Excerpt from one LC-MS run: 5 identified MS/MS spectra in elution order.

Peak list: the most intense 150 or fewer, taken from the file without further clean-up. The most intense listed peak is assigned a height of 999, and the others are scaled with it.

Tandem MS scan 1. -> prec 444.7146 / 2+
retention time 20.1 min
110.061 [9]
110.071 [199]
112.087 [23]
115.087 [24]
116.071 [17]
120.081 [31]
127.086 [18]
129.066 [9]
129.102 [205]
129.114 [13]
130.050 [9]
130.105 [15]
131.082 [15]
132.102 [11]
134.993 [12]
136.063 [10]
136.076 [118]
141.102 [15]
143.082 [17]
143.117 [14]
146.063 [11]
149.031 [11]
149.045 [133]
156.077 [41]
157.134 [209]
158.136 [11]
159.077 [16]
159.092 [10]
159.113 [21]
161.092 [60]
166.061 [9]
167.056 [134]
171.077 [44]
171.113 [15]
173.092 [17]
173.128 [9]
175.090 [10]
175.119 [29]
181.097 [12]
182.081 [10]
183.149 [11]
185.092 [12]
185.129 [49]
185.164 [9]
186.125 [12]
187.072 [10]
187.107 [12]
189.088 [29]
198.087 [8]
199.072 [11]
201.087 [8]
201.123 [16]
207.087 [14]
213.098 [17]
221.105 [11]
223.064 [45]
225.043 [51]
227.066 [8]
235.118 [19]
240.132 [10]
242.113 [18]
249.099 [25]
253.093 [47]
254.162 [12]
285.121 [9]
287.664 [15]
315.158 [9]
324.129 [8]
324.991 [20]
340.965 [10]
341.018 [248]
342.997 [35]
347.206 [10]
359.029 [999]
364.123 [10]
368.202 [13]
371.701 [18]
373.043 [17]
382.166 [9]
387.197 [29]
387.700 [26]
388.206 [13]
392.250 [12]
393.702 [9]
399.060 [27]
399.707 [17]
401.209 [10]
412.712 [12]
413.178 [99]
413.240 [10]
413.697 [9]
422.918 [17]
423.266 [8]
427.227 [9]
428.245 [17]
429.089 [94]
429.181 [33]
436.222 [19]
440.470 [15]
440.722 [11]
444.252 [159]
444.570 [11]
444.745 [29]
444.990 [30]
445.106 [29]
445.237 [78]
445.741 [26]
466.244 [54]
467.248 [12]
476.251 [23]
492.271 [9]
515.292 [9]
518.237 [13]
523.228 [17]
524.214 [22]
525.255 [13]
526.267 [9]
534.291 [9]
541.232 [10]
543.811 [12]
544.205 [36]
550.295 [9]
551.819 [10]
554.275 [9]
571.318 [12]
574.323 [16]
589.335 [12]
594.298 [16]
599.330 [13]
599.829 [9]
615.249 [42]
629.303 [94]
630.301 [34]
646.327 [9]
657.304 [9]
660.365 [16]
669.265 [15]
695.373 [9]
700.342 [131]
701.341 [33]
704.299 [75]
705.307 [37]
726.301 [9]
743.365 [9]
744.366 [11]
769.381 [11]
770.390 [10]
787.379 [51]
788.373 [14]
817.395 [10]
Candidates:
* ALYQHDAA [0.99]
Bond coverage: 4 of 7
Organism: Homo sapiens
Annotation:
161.09: y2
413.18: y4
541.23: y5
704.30: y6
185.13: b2
476.25: b4
143.08: y2-H2O
198.09: y4-H2O^2+
523.23: y5-H2O
524.21: y5-NH3
157.13: a2
324.13: internal HDA
110.07: imm. H
136.08: imm. Y
158.14: a2 13C
705.31: y6 13C

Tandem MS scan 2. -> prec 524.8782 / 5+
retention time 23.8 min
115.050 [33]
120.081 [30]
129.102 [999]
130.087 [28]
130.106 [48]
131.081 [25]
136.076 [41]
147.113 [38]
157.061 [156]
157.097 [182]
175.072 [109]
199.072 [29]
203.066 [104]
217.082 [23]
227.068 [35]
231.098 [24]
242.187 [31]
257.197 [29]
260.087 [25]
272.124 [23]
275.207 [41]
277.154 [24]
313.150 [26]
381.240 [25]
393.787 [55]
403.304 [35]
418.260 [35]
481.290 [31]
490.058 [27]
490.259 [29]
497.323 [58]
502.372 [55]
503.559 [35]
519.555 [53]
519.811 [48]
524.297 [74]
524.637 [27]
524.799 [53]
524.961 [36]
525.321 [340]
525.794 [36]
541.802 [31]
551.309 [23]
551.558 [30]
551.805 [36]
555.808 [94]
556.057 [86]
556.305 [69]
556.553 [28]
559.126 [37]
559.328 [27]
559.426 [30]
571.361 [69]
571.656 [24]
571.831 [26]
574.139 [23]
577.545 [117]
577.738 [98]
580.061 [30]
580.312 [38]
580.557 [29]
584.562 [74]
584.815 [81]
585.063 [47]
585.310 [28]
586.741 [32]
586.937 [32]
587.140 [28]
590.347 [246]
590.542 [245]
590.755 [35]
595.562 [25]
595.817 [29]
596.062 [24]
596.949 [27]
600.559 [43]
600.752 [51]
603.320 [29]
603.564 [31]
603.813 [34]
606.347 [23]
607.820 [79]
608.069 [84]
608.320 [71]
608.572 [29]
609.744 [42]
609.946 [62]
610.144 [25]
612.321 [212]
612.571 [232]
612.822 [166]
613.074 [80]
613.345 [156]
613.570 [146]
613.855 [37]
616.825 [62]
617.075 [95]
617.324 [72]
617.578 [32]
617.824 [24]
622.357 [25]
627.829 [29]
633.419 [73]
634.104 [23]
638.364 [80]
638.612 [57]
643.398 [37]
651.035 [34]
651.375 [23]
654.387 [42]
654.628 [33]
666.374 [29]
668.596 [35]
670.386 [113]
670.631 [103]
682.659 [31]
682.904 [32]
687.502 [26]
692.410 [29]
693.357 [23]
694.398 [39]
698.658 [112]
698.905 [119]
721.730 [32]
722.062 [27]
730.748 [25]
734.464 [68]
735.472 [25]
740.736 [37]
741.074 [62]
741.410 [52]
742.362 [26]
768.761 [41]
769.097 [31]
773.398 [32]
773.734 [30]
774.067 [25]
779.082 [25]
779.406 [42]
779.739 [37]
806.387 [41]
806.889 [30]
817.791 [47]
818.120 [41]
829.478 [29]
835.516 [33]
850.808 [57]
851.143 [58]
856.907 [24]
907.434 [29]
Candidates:
* GVEDGPDTKRAKLDSSETTMVKKK [0.99]
Bond coverage: 13 of 23
Organism: Homo sapiens
Annotation:
147.11: y1
275.21: y2
403.30: y3
502.37: y4
633.42: y5
734.46: y6
835.52: y7
418.26: y7^2+
651.04: y17^3+
721.73: y19^3+
740.74: y20^3+
779.08: y21^3+
157.10: b2
627.83: b12^2+
130.09: y1-NH3
257.20: y2-H2O
129.10: a2
130.11: a2 13C
651.38: y17^3+ 13C
722.06: y19^3+ 13C
735.47: y6 13C
741.07: y20^3+ 13C
741.41: y20^3+ 13C2

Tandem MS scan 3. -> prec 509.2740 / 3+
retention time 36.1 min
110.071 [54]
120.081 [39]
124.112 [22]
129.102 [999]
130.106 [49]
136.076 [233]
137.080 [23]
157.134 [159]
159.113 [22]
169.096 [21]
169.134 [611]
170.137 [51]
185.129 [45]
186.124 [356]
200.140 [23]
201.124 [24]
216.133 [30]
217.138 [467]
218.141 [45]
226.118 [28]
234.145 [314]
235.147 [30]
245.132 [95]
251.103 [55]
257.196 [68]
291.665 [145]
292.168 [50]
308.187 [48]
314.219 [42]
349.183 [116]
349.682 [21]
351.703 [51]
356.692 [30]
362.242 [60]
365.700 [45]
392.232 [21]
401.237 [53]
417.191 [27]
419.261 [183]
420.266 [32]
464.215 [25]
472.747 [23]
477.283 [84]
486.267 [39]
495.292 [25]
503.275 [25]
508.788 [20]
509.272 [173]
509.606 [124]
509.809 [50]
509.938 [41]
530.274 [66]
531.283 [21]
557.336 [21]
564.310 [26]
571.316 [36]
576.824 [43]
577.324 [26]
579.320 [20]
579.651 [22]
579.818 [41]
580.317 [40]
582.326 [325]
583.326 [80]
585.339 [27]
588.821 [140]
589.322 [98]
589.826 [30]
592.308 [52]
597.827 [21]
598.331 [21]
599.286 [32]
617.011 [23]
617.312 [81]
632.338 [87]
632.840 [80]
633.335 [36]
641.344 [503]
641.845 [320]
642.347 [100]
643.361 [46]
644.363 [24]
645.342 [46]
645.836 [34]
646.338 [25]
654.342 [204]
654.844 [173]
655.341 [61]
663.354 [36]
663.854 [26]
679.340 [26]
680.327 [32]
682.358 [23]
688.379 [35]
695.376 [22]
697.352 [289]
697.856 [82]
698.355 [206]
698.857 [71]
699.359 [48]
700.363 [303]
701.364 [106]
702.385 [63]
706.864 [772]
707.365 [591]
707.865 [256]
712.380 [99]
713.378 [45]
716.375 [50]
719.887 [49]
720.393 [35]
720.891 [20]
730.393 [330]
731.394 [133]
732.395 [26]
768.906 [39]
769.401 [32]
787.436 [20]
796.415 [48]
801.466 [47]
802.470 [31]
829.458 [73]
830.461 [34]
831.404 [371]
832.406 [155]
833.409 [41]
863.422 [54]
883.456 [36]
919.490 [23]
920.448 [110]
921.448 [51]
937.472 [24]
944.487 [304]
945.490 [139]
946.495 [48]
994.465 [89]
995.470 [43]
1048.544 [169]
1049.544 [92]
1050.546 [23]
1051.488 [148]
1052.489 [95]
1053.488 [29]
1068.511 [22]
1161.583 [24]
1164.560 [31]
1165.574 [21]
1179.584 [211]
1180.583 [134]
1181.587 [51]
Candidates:
* LMERLSVDYGKKS [0.99]
Bond coverage: 11 of 12
Annotation:
234.15: y2
362.24: y3
419.26: y4
582.33: y5
291.67: y5^2+
697.35: y6
349.18: y6^2+
796.42: y7
883.46: y8
576.82: y10^2+
641.34: y11^2+
706.86: y12^2+
245.13: b2
530.27: b4
643.36: b5
730.39: b6
365.70: b6^2+
829.46: b7
944.49: b8
472.75: b8^2+
1164.56: b10
216.13: y2-H2O
564.31: y5-H2O
679.34: y6-H2O
680.33: y6-NH3
632.34: y11-H2O^2+
712.38: b6-H2O
356.69: b6-H2O^2+
217.14: a2
801.47: a7
503.28: p-H2O^3+
509.27: p^3+
186.12: internal GK
201.12: internal LS
257.20: internal KK
314.22: internal GKK
417.19: internal MER
464.22: internal DYGK
477.28: internal YGKK
486.27: internal ERLS
136.08: imm. Y
137.08: imm. Y 13C
218.14: a2 13C
235.15: y2 13C
292.17: y5^2+ 13C
349.68: y6^2+ 13C
420.27: y4 13C
509.61: p^3+ 13C
509.94: p^3+ 13C2
531.28: b4 13C
577.32: y10^2+ 13C
583.33: y5 13C
632.84: y11-H2O^2+ 13C
641.85: y11^2+ 13C
642.35: y11^2+ 13C2
644.36: b5 13C
698.36: y6 13C
699.36: y6 13C2
707.37: y12^2+ 13C
707.87: y12^2+ 13C2
713.38: b6-H2O 13C
731.39: b6 13C
732.40: b6 13C2
802.47: a7 13C
830.46: b7 13C
945.49: b8 13C
946.50: b8 13C2

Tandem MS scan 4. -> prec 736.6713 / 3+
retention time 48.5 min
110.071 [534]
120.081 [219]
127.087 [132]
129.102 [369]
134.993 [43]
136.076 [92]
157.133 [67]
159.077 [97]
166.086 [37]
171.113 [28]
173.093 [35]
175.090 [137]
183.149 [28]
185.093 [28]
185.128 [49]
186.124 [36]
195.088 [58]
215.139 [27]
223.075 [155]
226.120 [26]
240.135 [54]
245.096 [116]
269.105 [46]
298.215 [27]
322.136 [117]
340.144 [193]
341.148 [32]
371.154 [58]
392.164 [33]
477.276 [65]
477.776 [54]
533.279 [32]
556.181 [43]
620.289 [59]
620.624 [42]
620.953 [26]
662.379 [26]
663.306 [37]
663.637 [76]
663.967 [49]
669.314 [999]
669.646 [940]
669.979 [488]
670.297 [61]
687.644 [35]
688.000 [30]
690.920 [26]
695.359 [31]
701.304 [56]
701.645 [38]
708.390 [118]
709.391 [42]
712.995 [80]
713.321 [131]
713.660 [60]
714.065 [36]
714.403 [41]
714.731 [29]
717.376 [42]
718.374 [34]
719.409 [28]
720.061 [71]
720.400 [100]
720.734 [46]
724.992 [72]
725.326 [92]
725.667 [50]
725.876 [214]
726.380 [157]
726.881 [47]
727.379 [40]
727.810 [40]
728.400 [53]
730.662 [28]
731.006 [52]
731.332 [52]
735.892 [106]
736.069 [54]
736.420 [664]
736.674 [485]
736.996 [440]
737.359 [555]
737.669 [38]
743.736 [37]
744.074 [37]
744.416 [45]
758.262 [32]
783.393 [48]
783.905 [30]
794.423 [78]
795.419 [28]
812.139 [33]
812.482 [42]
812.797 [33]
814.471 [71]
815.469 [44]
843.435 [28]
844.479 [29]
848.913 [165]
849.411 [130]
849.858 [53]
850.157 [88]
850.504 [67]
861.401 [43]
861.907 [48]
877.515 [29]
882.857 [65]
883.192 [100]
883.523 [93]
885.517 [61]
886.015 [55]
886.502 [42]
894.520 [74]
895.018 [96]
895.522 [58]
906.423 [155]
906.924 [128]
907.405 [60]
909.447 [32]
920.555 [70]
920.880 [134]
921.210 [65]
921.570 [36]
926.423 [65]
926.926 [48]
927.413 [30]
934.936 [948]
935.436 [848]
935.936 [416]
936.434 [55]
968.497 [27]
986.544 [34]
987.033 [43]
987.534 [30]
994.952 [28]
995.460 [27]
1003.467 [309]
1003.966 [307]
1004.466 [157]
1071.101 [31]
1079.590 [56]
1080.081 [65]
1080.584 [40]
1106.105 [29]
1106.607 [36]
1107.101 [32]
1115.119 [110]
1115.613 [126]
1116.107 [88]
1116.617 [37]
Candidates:
* AMHGDMDQKERDVIMREF [0.99]
Bond coverage: 13 of 17
Organism: Homo sapiens
Annotation:
166.09: y1
226.12: y3^2+
695.36: y5
794.42: y6
909.45: y7
533.28: y8^2+
725.88: y11^2+
783.39: y12^2+
848.91: y13^2+
906.42: y14^2+
934.94: y15^2+
1003.47: y16^2+
669.31: y16^3+
713.00: y17^3+
340.14: b3
758.26: b7
926.42: y15-NH3^2+
994.95: y16-NH3^2+
322.14: b3-H2O
175.09: a2
730.66: p-H2O^3+
731.01: p-NH3^3+
736.67: p^3+
110.07: imm. H
120.08: imm. F
341.15: b3 13C
669.65: y16^3+ 13C
669.98: y16^3+ 13C2
726.38: y11^2+ 13C
726.88: y11^2+ 13C2
727.38: y11^2+ 13C3
849.41: y13^2+ 13C
906.92: y14^2+ 13C
926.93: y15-NH3^2+ 13C
935.44: y15^2+ 13C
935.94: y15^2+ 13C2
936.43: y15^2+ 13C3
995.46: y16-NH3^2+ 13C
1003.97: y16^2+ 13C
1004.47: y16^2+ 13C2

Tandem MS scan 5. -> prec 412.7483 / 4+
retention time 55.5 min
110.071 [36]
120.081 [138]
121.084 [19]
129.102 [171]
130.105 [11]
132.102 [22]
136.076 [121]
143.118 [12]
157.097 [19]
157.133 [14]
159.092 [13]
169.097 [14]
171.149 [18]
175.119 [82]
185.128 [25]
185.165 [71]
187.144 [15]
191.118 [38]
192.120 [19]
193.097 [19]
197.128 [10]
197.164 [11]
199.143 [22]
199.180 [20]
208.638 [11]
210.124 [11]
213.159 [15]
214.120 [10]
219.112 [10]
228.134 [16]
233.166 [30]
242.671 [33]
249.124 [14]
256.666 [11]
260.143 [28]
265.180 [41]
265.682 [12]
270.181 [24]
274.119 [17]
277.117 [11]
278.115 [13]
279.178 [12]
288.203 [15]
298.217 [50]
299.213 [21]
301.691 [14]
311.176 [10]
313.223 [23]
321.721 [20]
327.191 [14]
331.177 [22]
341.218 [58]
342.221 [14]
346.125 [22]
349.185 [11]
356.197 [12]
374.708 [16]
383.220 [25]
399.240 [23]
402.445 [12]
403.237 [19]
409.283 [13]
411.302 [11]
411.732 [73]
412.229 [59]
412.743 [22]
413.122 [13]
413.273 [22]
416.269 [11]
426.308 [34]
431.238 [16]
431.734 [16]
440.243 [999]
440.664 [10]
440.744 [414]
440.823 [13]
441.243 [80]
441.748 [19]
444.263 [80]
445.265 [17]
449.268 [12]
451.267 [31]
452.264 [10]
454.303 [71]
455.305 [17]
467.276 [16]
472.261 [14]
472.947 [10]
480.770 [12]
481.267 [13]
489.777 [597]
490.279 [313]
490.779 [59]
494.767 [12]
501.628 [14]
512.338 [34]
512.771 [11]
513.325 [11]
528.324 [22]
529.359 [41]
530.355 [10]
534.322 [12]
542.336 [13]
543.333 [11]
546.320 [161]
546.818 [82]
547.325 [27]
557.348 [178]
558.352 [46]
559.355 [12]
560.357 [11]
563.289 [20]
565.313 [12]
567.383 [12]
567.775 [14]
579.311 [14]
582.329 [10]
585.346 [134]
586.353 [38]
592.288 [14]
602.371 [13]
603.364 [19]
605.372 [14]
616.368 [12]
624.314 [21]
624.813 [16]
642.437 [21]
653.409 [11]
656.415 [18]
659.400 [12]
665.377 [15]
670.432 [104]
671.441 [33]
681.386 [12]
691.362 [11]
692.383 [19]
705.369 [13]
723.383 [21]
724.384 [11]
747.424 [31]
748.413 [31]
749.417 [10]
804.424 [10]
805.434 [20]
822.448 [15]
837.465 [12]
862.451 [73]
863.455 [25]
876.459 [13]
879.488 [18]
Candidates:
* MKALILVGGYGTRLR [0.99]
Bond coverage: 11 of 14
Organism: Homo sapiens
Annotation:
175.12: y1
288.20: y2
602.37: y5
301.69: y5^2+
383.22: y6^2+
822.45: y7
879.49: y8
440.24: y8^2+
489.78: y9^2+
546.32: y10^2+
659.40: y12^2+
260.14: b2
331.18: b3
444.26: b4
557.35: b5
279.18: b5^2+
670.43: b6
528.32: y4-NH3
585.35: y5-NH3
747.42: y6-H2O
748.41: y6-NH3
374.71: y6-NH3^2+
805.43: y7-NH3
862.45: y8-NH3
431.24: y8-H2O^2+
431.73: y8-NH3^2+
480.77: y9-H2O^2+
481.27: y9-NH3^2+
214.12: b4-NH3^2+
653.41: b6-NH3
416.27: a4
642.44: a6
129.10: internal VG-CO
157.10: internal VG
157.13: internal AL-CO
185.13: internal AL
185.17: internal LV-CO
213.16: internal LV
270.18: internal LVG
278.12: internal GGY
313.22: internal KAL
426.31: internal KALI
136.08: imm. Y
130.11: internal VG-CO 13C
440.74: y8^2+ 13C
441.24: y8^2+ 13C2
441.75: y8^2+ 13C3
445.27: b4 13C
490.28: y9^2+ 13C
490.78: y9^2+ 13C2
546.82: y10^2+ 13C
547.33: y10^2+ 13C2
558.35: b5 13C
559.36: b5 13C2
586.35: y5-NH3 13C
671.44: b6 13C
749.42: y6-NH3 13C
863.46: y8-NH3 13C

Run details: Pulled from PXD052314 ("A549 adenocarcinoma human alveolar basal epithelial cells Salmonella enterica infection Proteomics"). Species in the dataset: Escherichia coli and Homo sapiens. Sample conditions: strain: A549; material: cells. The peptides were not produced by a protease digestion step. The instrument in this experiment was Orbitrap Exploris 480; ions were fragmented by HCD.